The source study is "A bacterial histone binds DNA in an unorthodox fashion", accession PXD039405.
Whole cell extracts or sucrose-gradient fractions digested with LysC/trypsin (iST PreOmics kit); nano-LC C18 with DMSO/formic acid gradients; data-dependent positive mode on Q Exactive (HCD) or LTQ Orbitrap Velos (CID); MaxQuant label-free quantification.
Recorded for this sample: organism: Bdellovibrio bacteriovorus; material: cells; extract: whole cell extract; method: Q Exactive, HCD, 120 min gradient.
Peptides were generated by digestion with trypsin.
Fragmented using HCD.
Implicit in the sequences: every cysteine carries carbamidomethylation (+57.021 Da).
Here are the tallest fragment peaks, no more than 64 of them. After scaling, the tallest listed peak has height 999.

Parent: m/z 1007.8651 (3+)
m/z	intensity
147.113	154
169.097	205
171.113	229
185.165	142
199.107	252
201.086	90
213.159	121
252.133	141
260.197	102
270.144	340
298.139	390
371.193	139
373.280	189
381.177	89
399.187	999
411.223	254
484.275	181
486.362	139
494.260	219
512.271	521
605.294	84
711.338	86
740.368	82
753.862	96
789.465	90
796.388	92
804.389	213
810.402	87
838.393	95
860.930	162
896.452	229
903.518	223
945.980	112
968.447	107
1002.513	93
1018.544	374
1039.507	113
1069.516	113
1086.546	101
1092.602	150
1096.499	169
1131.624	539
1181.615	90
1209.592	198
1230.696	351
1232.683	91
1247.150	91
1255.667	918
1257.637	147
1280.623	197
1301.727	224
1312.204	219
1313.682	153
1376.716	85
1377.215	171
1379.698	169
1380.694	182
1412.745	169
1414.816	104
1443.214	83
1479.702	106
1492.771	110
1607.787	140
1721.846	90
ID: TPAELPNDLRDQEQLAVLDNSSEILLK (99%)
Formula: C130H217N35O47; Calculated mass: 3020.5666 Da; Cleavages seen: 17 of 26; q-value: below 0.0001; Source protein: Carboxy-terminal processing protease (ctpA, Q6MNK9); Organism: Bdellovibrio bacteriovorus; Observed mass: 3020.573 Da; Residues whose order the peaks leave open: T1-P2, P6-D8, L9-E13, S21-E23
Explained peaks: 147.113 is y_1; 169.097 is internal PA; 171.113 is a_2; 185.165 is internal VL-CO; 199.107 is b_2; 201.086 is internal AE; 213.159 is internal VL; 252.133 is b_3-H2O; 260.197 is y_2; 270.144 is b_3; 298.139 is internal PAE; 371.193 is a_4; 373.280 is y_3; 381.177 is b_4-H2O; 399.187 is b_4; 411.223 is internal PAEL; 484.275 is a_5; 486.362 is y_4; 494.260 is b_5-H2O; 512.271 is b_5; 711.338 is internal PNDLRD; 740.368 is b_13^2; 789.465 is y_7; 804.389 is b_14^2; 810.402 is a_8; 838.393 is b_8; 860.930 is b_15^2; 896.452 is b_16^2; 903.518 is y_8; 945.980 is b_17^2; 1002.513 is b_18^2; 1018.544 is y_9; 1092.602 is y_19^2; 1131.624 is y_10; 1230.696 is y_11; 1247.150 is y_22-NH3^2; 1255.667 is y_22^2; 1301.727 is y_12; 1312.204 is y_23^2; 1376.716 is y_24^2; 1377.215 is y_24^2+i; 1414.816 is y_13; 1479.702 is b_13; 1607.787 is b_14